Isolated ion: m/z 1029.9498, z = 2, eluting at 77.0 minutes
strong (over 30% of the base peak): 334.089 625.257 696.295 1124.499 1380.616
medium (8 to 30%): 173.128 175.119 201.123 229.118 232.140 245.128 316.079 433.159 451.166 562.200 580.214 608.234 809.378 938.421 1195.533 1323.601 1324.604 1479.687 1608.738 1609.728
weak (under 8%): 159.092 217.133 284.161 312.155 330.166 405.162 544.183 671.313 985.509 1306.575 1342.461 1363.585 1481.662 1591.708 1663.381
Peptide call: C(mmts)TTVEVGQAWELAPFC(mmts)GR
Conf.: 0.99
Formula: C88H135N23O26S4
Share of listed intensity explained: 90%
Bond coverage: 12 of 17
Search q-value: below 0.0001
Source protein: Uncharacterized protein LOC103507240 (LOC103507240, A0A1S3CXQ3)
Organism: Diaphorina citri
Ions assigned: 159.09 [imm W] | 173.13 [int(TV-CO)] | 175.12 [y1] | 201.12 [int(TV)] | 217.13 [int(PF-CO)] | 229.12 [int(VE)] | 232.14 [y2] | 245.13 [int(PF)] | 312.16 [int(TVE-H2O)] | 330.17 [int(TVE)] | 334.09 [b3-H2O] | 433.16 [b4-H2O] | 451.17 [b4] | 562.20 [b5-H2O] | 580.21 [b5] | 608.23 [y5-NH3] | 625.26 [y5] | 696.30 [y6] | 809.38 [y7] | 938.42 [y8] | 1124.50 [y9] | 1195.53 [y10] | 1306.58 [y11-NH3] | 1323.60 [y11] | 1324.60 [y11 isotope] | 1380.62 [y12] | 1479.69 [y13] | 1591.71 [y14-NH3] | 1608.74 [y14] | 1609.73 [y14 isotope]

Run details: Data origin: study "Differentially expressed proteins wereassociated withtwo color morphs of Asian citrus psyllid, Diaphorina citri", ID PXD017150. Origin (species): Diaphorina citri. Enzyme used for proteolysis: trypsin. Recorded on Q Exactive.